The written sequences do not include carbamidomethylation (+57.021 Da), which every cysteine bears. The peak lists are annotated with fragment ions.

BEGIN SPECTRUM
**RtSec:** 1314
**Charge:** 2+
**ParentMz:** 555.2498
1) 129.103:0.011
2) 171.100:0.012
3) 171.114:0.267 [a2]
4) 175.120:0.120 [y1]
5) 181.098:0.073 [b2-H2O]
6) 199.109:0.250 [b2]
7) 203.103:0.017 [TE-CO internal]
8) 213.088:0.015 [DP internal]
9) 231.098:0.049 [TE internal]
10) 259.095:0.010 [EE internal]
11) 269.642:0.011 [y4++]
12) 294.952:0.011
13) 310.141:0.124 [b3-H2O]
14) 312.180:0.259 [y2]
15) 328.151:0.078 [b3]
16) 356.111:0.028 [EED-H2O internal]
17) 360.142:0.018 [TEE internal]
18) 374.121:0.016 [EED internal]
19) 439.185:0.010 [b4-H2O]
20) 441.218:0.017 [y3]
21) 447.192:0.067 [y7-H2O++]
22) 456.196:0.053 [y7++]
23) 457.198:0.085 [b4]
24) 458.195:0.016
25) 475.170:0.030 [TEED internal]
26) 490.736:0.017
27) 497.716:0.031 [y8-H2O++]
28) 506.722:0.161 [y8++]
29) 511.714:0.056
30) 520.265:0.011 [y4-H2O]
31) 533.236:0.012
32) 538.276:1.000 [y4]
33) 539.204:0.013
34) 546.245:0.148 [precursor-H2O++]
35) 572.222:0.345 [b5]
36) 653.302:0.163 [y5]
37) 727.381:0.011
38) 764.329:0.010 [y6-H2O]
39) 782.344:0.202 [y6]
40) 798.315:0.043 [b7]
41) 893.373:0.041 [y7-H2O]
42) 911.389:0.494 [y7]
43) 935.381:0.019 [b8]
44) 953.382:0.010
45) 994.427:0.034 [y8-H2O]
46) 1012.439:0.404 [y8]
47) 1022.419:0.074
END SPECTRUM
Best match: PTEEDPEHR
Confidence: very strong, 99%
Close rivals: none found
Mods: none; Bond coverage: 8 of 8; Measured neutral mass: 1108.485 Da; Order not fixed by the main ion series: none

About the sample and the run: Biological source: Homo sapiens. Fragmentation used: HCD.